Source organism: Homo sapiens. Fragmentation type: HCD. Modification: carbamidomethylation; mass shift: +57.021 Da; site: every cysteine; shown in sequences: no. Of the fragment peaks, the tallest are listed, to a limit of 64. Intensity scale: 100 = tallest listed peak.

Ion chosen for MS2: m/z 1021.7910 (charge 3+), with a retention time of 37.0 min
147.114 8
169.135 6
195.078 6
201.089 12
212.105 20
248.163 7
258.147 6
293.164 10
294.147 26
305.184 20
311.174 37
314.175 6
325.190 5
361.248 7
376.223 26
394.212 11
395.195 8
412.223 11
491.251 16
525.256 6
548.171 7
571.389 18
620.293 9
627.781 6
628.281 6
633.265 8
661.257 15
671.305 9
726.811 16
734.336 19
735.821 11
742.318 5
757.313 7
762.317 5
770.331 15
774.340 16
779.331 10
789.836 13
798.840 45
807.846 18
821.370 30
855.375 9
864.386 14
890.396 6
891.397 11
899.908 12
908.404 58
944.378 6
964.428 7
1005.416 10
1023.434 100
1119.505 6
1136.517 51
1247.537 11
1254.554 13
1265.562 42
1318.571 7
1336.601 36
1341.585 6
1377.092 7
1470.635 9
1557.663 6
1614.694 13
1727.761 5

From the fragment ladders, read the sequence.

The precursor is at m/z 1021.7910, its charge is 3+, and its neutral mass is 3062.351 Da.

y ladder (C-terminus first), start = water + proton (19.018):
y1 147.114: +128.096 = K
y2 248.163: +101.049 = T
y3 305.184: +57.021 = G
y4 376.223: +71.039 = A
y5 491.251: +115.028 = D
y6 620.293: +129.042 = E
y7 734.336: +114.043 = N
y8 821.370: +87.034 = S
y9 908.404: +87.034 = S
y10 1023.434: +115.030 = D
y11 1136.517: +113.083 = L/I
y12 1265.562: +129.045 = E
y13 1336.601: +71.039 = A
Last y ion to whole peptide (MH+): 1726.76 = an open gap

b ladder, read from the N-terminal end, beginning with a proton (1.007):
b2 212.105: +211.098 = a gap, perhaps N + P
b3 311.174: +99.069 = V
b4 412.223: +101.049 = T
b 1254.554: +842.331 = an open gap
b 1341.585: +87.031 = S
b 1470.635: +129.050 = E
b 1557.663: +87.028 = S
b 1614.694: +57.031 = G
b 1727.761: +113.067 = L/I

That gives [gap 211.098]VT[gap 842.331]SESGLAELDSSNEDAGTK; these steps do not settle the rest. L is written for L/I.

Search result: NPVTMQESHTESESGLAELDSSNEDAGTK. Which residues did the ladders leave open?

211.098: NP, 211.096 by calculation
842.331: MQESHTE, 842.323 by calculation
The whole peptide comes to 3062.326 Da, against 3062.351 measured.

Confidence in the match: firm, 99%
Ion assignments:
m/z 147.114: y1
m/z 248.163: y2
m/z 305.184: y3
m/z 376.223: y4
m/z 491.251: y5
m/z 620.293: y6
m/z 734.336: y7
m/z 821.370: y8
m/z 908.404: y9
m/z 1023.434: y10
m/z 1136.517: y11
m/z 1265.562: y12
m/z 1336.601: y13
m/z 1377.092: y26++
m/z 212.105: b2
m/z 311.174: b3
m/z 412.223: b4
m/z 1254.554: b11
m/z 627.781: b11++
m/z 1341.585: b12
m/z 1470.635: b13
m/z 735.821: b13++
m/z 1557.663: b14
m/z 779.331: b14++
m/z 1614.694: b15
m/z 807.846: b15++
m/z 1727.761: b16
m/z 864.386: b16++
m/z 899.908: b17++
m/z 964.428: b18++
m/z 890.396: y9-H2O
m/z 1005.416: y10-H2O
m/z 195.078: b2-NH3
m/z 293.164: b3-H2O
m/z 294.147: b3-NH3
m/z 394.212: b4-H2O
m/z 395.195: b4-NH3
m/z 525.256: b5-H2O
m/z 726.811: b13-H2O++
m/z 770.331: b14-H2O++
m/z 798.840: b15-H2O++
m/z 855.375: b16-H2O++
m/z 891.397: b17-NH3++
m/z 201.089: AE internal
m/z 258.147: SGL internal
m/z 314.175: LAE internal
m/z 628.281: b11++ 13C